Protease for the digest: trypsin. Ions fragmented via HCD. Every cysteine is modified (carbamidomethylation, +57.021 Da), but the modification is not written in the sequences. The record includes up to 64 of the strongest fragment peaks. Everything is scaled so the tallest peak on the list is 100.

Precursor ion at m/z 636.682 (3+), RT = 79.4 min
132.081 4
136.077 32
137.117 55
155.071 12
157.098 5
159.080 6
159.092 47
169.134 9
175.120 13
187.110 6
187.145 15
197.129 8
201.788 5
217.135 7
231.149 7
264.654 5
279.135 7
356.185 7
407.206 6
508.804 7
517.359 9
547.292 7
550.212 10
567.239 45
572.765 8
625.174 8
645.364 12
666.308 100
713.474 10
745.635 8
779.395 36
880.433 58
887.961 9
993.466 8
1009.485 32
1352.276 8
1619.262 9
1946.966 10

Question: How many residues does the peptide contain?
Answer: Number of residues: 15.

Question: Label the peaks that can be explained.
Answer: 159.092 -> W immonium; 169.134 -> int PV-28; 175.120 -> y1; 197.129 -> int PV; 407.206 -> y3; 517.359 -> b4; 550.212 -> y4-17; 567.239 -> y4; 666.308 -> y5; 713.474 -> b6; 779.395 -> y6; 880.433 -> y7; 1009.485 -> y8

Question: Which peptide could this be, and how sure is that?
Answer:
* KFKLPVWETIVCTMR (0.99)

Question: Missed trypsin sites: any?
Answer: Missed cleavages: 2; C-terminal to K1 and K3.

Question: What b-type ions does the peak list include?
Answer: b4 and b6.